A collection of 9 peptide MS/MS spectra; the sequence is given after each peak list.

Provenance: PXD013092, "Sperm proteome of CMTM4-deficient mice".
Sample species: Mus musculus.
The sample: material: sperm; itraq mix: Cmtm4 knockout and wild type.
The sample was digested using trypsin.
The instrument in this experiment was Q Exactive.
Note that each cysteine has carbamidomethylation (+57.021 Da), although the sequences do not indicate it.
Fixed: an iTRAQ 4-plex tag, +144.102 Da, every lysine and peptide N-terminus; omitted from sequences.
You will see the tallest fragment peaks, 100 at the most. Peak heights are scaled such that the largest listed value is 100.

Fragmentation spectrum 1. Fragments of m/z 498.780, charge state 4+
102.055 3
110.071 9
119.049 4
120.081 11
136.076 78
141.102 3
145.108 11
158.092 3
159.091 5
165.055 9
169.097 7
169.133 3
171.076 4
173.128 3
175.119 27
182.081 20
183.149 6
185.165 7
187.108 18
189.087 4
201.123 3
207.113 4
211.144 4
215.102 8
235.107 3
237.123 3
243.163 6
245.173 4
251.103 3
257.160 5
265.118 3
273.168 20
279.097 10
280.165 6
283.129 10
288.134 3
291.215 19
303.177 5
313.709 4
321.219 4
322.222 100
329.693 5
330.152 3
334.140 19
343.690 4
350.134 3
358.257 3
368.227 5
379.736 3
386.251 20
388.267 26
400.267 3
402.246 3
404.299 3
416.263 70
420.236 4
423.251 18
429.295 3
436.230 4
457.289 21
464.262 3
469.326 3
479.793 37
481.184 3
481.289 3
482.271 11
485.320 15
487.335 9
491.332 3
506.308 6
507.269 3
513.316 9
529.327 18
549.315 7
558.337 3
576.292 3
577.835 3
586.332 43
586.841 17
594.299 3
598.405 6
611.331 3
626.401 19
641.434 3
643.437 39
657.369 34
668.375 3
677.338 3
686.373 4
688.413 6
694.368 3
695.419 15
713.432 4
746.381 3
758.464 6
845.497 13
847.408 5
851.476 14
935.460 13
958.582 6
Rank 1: QIAEAYDVLSDPVKR (confidence 0.99)
Chemical formula: C83[13C]6H146N22[15N]2O27 | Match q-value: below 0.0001 | Protein: DnaJ homolog subfamily B member 13 (Dnajb13, Q80Y75) | Precursor neutral mass: 1991.091 Da | Residues whose order the peaks leave open: P12-K14
Labelled peaks:
102.055 → imm E
136.076 → imm Y
145.108 → whole tag
158.092 → y1-NH3
173.128 → int LS-CO
175.119 → y1
187.108 → int DV-CO
201.123 → int LS
207.113 → int AY-CO
215.102 → int DV
235.107 → int AY
245.173 → a1
251.103 → int YD-CO
273.168 → b1
279.097 → int YD
313.709 → y4-NH3^2
322.222 → y4^2
350.134 → int AYD
358.257 → a2
379.736 → y5^2
386.251 → b2
423.251 → y6^2
429.295 → a3
457.289 → b3
469.326 → int PVK
479.793 → y7^2
529.327 → y8^2
558.337 → a4
577.835 → y9-H2O^2
586.332 → b4
586.841 → y9^2
643.437 → y4
657.369 → b5
668.375 → y10^2
758.464 → y5
845.497 → y6
851.476 → y14-H2O^2
935.460 → b7
958.582 → y7

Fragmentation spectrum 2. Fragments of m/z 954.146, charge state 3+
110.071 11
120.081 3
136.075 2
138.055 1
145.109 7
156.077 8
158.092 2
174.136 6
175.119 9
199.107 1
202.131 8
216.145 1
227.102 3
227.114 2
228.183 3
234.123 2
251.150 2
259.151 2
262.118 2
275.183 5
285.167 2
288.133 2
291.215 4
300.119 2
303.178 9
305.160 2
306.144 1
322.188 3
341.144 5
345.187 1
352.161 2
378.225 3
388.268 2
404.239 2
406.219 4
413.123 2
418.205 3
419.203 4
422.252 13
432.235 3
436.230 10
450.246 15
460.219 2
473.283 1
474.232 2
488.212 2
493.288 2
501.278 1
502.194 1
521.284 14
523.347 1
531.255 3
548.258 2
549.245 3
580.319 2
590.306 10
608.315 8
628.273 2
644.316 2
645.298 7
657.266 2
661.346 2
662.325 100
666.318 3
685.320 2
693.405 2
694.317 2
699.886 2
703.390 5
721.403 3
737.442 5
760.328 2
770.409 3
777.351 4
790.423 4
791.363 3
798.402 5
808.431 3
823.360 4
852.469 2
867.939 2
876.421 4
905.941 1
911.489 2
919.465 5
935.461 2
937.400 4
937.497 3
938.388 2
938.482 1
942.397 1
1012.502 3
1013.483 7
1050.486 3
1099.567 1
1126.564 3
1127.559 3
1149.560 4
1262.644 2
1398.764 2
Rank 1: GTFASLSELHCDKLHVDPENFR (confidence 0.99)
Chemical formula: C120[13C]6H194N34[15N]2O38S | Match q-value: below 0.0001 | Precursor neutral mass: 2859.416 Da | Residues whose order the peaks leave open: E8-L9, H10-D12, P18-E19
Labelled peaks:
110.071 → imm H
120.081 → imm F
145.109 → whole tag
158.092 → y1-NH3
174.136 → a1
175.119 → y1
199.107 → int PE-CO
202.131 → b1
227.102 → int PE
234.123 → int NF-CO
251.150 → int LH
262.118 → int NF
275.183 → a2
285.167 → b2-H2O
288.133 → int FAS-H2O
303.178 → b2
305.160 → y2-NH3
306.144 → int FAS
322.188 → y2
341.144 → int PEN
352.161 → int HVD
413.123 → int HCD
419.203 → y3-NH3
422.252 → a3
432.235 → b3-H2O
436.230 → y3
450.246 → b3
488.212 → int PENF
493.288 → a4
521.284 → b4
523.347 → int KLH
548.258 → int CDK
580.319 → a5
590.306 → b5-H2O
608.315 → b5
644.316 → y5-H2O
645.298 → y5-NH3
661.346 → int CDKL
662.325 → y5
685.320 → int HCDK
693.405 → a6
699.886 → y10^2
703.390 → b6-H2O
721.403 → b6
760.328 → y6-NH3
777.351 → y6
790.423 → b7-H2O
808.431 → b7
867.939 → b13^2
876.421 → y7
905.941 → y13^2
919.465 → b8-H2O
1013.483 → y8
1126.564 → y9
1127.559 → y9 M+1
1398.764 → y10

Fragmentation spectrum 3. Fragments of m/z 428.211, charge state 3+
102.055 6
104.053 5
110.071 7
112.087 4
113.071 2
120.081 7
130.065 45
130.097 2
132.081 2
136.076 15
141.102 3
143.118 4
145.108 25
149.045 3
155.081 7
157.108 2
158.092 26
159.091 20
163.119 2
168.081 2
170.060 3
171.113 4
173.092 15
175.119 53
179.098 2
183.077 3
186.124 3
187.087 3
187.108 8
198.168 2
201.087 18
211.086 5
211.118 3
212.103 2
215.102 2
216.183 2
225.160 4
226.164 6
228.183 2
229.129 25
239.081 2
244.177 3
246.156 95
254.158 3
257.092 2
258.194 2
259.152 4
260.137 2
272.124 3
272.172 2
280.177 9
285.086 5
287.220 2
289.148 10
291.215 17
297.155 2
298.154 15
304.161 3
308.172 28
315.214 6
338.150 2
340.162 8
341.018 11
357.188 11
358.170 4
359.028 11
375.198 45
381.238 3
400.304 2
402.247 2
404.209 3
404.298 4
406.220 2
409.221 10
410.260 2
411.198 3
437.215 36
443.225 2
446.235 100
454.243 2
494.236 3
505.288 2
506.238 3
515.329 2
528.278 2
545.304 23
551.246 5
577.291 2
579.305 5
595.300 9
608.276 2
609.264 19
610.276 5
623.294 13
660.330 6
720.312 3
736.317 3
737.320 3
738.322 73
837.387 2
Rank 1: YEWDVAEAR (confidence 0.99)
Chemical formula: C55[13C]3H83N14[15N]O18 | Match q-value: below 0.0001 | Protein: Elongation factor 2 (Eef2, P58252) | Precursor neutral mass: 1281.611 Da | Residues whose order the peaks leave open: none
Labelled peaks:
102.055 → imm E
112.087 → imm R-NH3
136.076 → imm Y
143.118 → int VA-CO
145.108 → whole tag
157.108 → y1-H2O
158.092 → y1-NH3
159.091 → imm W
171.113 → int VA
173.092 → int AE-CO
175.119 → y1
179.098 → y3-H2O^2
183.077 → int AE-H2O
187.108 → int DV-CO
201.087 → int AE
215.102 → int DV
229.129 → y2-NH3
246.156 → y2
272.124 → int AEA
280.177 → a1
308.172 → b1
357.188 → y3-H2O
358.170 → y3-NH3
375.198 → y3
409.221 → a2
437.215 → b2
446.235 → y4
528.278 → y5-NH3
545.304 → y5
595.300 → a3
623.294 → b3
660.330 → y6
720.312 → b4-H2O
738.322 → b4
837.387 → b5

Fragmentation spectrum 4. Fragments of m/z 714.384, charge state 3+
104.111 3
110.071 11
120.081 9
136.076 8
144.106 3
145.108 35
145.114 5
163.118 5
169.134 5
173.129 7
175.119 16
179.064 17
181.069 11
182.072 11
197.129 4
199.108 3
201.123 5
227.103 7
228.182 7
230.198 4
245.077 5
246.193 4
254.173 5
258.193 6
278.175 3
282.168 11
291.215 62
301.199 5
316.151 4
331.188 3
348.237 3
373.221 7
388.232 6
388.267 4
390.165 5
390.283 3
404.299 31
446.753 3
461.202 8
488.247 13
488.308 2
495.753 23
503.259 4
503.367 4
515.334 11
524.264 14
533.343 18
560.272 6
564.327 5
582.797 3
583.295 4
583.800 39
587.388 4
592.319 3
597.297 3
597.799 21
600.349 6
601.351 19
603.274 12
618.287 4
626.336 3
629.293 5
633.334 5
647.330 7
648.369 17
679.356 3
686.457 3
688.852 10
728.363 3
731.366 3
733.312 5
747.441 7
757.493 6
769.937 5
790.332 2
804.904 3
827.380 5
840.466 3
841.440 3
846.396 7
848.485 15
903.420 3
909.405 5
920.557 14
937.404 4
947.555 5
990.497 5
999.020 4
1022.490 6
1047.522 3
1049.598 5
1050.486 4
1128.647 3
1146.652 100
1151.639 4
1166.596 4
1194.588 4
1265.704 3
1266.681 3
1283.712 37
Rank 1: IDDDKDGFVTVDELK (confidence 0.99)
Chemical formula: C86[13C]9H153N20[15N]3O32 | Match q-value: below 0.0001 | Protein: Calumenin (Calu, O35887) | Precursor neutral mass: 2140.130 Da | Residues whose order the peaks leave open: none
Labelled peaks:
120.081 → imm F
145.108 → whole tag
230.198 → a1
258.193 → b1
291.215 → y1
316.151 → int TVD
373.221 → b2
404.299 → y2
488.247 → b3
495.753 → b6^2
503.259 → int DDK
515.334 → y3-H2O
524.264 → b7^2
533.343 → y3
592.319 → int KDGF
597.799 → b8^2
603.274 → b4
618.287 → int DDDK
647.330 → b9^2
648.369 → y4
688.852 → b10-H2O^2
747.441 → y5
769.937 → y11^2
804.904 → b12^2
848.485 → y6
947.555 → y7
990.497 → b6
1047.522 → b7
1151.639 → y9
1166.596 → a8
1194.588 → b8
1266.681 → y10

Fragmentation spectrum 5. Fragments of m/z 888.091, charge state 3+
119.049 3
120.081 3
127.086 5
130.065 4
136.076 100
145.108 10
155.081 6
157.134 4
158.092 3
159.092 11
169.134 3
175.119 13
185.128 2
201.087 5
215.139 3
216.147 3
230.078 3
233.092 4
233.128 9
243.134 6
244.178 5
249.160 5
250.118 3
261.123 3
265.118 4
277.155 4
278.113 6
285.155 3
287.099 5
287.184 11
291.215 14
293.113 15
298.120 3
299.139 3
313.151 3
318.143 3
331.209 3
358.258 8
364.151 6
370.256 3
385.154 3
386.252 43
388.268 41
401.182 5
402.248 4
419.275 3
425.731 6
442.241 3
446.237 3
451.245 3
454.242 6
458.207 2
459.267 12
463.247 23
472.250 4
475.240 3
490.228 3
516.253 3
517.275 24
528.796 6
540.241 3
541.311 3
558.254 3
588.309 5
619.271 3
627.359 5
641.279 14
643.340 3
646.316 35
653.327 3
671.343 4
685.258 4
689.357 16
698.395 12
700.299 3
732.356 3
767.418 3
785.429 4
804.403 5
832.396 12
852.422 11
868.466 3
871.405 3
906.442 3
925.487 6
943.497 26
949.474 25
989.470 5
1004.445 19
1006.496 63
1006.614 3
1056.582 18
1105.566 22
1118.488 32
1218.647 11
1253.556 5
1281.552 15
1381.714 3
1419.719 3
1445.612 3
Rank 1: VTGDEWGDNYYLVGPYTEQGVR (confidence 0.99)
Chemical formula: C117[13C]3H172N29[15N]O39 | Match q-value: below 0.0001 | Protein: Glycogen [starch] synthase, muscle (Gys1, Q9Z1E4) | Precursor neutral mass: 2661.251 Da | Residues whose order the peaks leave open: T2-G3, G7-D8, G20-V21
Labelled peaks:
127.086 → int GP-CO
136.076 → imm Y
145.108 → whole tag
155.081 → int GP
158.092 → y1-NH3
159.092 → imm W
175.119 → y1
230.078 → int DN
233.128 → int PY-CO
244.178 → b1
249.160 → int YL-CO
250.118 → int NY-CO
261.123 → int PY
265.118 → int YT
277.155 → int YL
278.113 → int NY
285.155 → int QGV
287.099 → int GDN
318.143 → int GPY
331.209 → y3
402.248 → b3
442.241 → y4-NH3
459.267 → y4
475.240 → y8^2
517.275 → b4
588.309 → y5
619.271 → int PYTEQ
646.316 → b5
671.343 → y6-H2O
689.357 → y6
804.403 → a6
832.396 → b6
852.422 → y7
871.405 → b7-H2O
949.474 → y8
989.470 → y9-NH3
1004.445 → b8
1006.496 → y9
1105.566 → y10
1118.488 → b9
1218.647 → y11
1253.556 → a10
1281.552 → b10
1381.714 → y12

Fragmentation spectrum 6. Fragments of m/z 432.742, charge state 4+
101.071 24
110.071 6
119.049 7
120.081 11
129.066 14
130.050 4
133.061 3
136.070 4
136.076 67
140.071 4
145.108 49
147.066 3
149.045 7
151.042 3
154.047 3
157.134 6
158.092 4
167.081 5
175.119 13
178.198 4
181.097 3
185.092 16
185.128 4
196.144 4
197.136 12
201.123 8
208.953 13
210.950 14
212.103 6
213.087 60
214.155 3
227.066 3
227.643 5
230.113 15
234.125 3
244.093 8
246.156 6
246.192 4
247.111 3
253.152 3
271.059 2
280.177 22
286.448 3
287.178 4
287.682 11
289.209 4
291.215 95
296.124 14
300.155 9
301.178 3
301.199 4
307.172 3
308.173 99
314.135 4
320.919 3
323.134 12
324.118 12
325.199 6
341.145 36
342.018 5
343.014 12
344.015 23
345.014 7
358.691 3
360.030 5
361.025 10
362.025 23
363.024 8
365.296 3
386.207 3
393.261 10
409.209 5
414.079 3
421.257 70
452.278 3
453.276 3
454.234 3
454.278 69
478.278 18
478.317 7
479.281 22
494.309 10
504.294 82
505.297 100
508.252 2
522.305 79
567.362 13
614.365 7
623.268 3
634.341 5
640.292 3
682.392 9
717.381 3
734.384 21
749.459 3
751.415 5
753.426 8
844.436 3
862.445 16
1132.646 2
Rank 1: YITPDQLADLYK (confidence 0.99)
Chemical formula: C75[13C]6H126N16[15N]2O23 | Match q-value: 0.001 | Protein: Alpha-enolase (Eno1, P17182) | Precursor neutral mass: 1726.939 Da | Residues whose order the peaks leave open: P4-D5
Labelled peaks:
101.071 → imm Q
136.076 → imm Y
145.108 → whole tag
157.134 → int LA-CO
185.092 → int PD-CO
185.128 → int LA
213.087 → int PD
227.643 → y2^2
244.093 → int DQ
280.177 → a1
291.215 → y1
296.124 → int TPD-H2O
300.155 → int LAD
308.173 → b1
314.135 → int TPD
341.145 → int PDQ
393.261 → a2
421.257 → b2
454.278 → y2
494.309 → a3
504.294 → b3-H2O
522.305 → b3
567.362 → y3
640.292 → int PDQLAD
682.392 → y4
734.384 → b5
753.426 → y5
844.436 → b6-H2O
862.445 → b6

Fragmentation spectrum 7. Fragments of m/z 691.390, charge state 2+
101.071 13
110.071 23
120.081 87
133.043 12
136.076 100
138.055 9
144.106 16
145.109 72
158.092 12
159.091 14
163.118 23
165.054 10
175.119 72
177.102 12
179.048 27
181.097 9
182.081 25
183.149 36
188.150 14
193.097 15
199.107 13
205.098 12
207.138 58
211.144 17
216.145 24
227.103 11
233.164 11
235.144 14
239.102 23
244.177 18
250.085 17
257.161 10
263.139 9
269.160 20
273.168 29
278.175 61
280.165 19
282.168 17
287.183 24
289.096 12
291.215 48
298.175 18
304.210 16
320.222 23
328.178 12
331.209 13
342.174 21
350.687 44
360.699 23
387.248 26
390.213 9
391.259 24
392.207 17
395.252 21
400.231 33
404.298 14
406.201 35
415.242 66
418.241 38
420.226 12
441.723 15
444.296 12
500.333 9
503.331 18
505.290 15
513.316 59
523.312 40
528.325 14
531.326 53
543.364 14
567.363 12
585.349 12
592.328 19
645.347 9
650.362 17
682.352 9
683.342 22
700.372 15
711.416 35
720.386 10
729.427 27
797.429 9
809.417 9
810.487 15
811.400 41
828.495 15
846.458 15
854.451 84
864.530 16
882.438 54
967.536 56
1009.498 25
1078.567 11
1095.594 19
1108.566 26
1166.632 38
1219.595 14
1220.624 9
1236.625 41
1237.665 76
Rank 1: AAQLGFGGVYVR (confidence 0.99)
Chemical formula: C61[13C]3H100N17[15N]O16 | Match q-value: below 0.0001 | Protein: Isobutyryl-CoA dehydrogenase, mitochondrial (Acad8, Q9D7B6) | Precursor neutral mass: 1380.765 Da | Residues whose order the peaks leave open: V9-V11
Labelled peaks:
101.071 → imm Q
120.081 → imm F
136.076 → imm Y
145.109 → whole tag
158.092 → y1-NH3
175.119 → y1
188.150 → a1
216.145 → b1
257.161 → y2-NH3
287.183 → b2
387.248 → a3
415.242 → b3
420.226 → y3-NH3
500.333 → a4
528.325 → b4
585.349 → b5
650.362 → y6
797.429 → y7
846.458 → b8
854.451 → y8
967.536 → y9
1078.567 → y10-NH3
1095.594 → y10
1166.632 → y11

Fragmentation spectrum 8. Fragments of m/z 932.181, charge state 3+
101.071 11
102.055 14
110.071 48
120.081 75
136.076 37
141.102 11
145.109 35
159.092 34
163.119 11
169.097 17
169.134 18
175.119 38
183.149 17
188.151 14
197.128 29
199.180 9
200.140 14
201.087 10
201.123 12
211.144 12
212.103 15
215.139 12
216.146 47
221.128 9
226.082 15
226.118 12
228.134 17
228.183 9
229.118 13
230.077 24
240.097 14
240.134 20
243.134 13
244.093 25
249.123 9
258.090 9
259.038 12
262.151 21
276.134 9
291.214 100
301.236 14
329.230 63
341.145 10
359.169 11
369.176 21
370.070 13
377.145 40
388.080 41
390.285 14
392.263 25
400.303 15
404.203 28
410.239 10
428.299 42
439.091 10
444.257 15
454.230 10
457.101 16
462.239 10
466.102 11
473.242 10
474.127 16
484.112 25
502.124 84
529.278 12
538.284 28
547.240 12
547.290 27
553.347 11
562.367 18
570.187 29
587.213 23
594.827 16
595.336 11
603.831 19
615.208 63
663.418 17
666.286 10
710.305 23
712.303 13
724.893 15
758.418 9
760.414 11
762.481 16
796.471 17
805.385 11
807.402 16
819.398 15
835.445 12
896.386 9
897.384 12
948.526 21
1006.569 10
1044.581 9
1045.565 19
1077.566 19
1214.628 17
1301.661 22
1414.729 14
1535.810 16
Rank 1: ALVPAAELLDSGVISHELYQQLQR (confidence 0.90)
Chemical formula: C122[13C]3H204N33[15N]O38 | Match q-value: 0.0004 | Protein: Plectin (Plec, Q9QXS1) | Precursor neutral mass: 2793.521 Da | Residues whose order the peaks leave open: P4-E7, L8-V13, Y19-Q23
Labelled peaks:
101.071 → imm Q
102.055 → imm E
110.071 → imm H
136.076 → imm Y
145.109 → whole tag
175.119 → y1
188.151 → a1
216.146 → b1
240.134 → int PAA
301.236 → a2
329.230 → b2
369.176 → int PAAE
400.303 → a3
428.299 → b3
796.471 → b7
835.445 → y6
948.526 → y7
1077.566 → y8
1214.628 → y9
1301.661 → y10
1414.729 → y11

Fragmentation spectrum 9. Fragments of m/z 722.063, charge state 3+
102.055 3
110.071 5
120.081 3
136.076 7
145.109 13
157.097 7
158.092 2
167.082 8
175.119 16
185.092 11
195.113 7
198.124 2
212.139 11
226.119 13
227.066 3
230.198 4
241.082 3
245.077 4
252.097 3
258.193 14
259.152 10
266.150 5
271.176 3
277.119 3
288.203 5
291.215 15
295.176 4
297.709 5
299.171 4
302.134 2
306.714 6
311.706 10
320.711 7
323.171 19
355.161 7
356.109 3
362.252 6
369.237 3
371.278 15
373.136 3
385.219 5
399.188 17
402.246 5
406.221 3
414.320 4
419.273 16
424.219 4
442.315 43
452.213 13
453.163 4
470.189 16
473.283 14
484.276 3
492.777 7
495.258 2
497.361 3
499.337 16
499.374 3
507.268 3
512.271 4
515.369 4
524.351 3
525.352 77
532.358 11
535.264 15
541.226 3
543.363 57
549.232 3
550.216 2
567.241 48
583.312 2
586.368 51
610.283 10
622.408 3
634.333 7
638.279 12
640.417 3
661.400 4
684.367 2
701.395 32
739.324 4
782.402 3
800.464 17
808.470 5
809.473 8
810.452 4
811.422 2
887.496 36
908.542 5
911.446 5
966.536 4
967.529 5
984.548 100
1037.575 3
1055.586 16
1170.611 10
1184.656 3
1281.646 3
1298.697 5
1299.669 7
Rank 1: ILATPPQEDAPSVDIANIR (confidence 0.99)
Chemical formula: C92[13C]3H158N25[15N]O31 | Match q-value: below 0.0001 | Protein: Transketolase (Tkt, P40142) | Precursor neutral mass: 2163.167 Da | Residues whose order the peaks leave open: P6-E8
Labelled peaks:
102.055 → imm E
145.109 → whole tag
157.097 → int PS-CO
158.092 → y1-NH3
167.082 → int PS-H2O
175.119 → y1
185.092 → int PS
195.113 → int PP
198.124 → int PQ-CO
226.119 → int PQ
227.066 → int ED-H2O
230.198 → a1
245.077 → int ED
258.193 → b1
271.176 → y2-NH3
288.203 → y2
299.171 → int IAN
302.134 → int SVD
323.171 → int PPQ
355.161 → int PQE
371.278 → b2
373.136 → int QED
385.219 → y3-NH3
399.188 → int PSVD
402.246 → y3
414.320 → a3
424.219 → int TPPQ
442.315 → b3
452.213 → int PPQE
470.189 → int PQED
473.283 → y4
492.777 → y9^2
512.271 → int PSVDI
515.369 → a4
525.352 → b4-H2O
541.226 → int PQEDA
543.363 → b4
567.241 → int PPQED
583.312 → int PSVDIA
586.368 → y5
622.408 → b5-H2O
638.279 → int PPQEDA
640.417 → b5
684.367 → y6-NH3
701.395 → y6
800.464 → y7
887.496 → y8
966.536 → y9-H2O
967.529 → y9-NH3
984.548 → y9
1037.575 → y10-H2O
1055.586 → y10
1170.611 → y11
1281.646 → y12-H2O